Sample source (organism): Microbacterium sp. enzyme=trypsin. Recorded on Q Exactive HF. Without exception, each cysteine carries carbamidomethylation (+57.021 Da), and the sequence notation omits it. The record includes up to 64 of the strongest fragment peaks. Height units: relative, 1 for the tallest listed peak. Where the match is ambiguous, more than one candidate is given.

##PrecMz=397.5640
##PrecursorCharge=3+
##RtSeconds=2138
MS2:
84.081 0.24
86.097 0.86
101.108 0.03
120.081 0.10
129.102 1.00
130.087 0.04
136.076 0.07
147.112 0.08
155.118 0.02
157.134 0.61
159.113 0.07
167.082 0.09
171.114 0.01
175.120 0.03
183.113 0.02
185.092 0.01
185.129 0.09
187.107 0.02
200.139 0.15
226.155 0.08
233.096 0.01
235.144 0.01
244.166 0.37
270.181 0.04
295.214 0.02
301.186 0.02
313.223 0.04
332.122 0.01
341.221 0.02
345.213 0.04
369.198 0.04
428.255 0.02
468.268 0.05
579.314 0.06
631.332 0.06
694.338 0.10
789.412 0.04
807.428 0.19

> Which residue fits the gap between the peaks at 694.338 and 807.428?
Taking the difference yields 113.090, in agreement with leucine or isoleucine (L/I), residue mass 113.084.

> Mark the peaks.
y1 +K (147.11) | y2 +P (244.17) | y3 +T (345.21) | y5 +SF (579.31) | y6 +D (694.34) | y7 +L (807.43) | y8²⁺ +K (468.27) | b2 +AL (185.13) | y1-H2O (129.10) | y1-NH3 (130.09) | y2-H2O (226.16) | y7-H2O (789.41) | a2 (157.13) | AK internal (200.14) | LAK internal (313.22) | immonium K-NH3 (84.08) | immonium L/I (86.10) | immonium K (101.11) | immonium F (120.08)

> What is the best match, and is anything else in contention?
ALAKLDSFTPK (very high)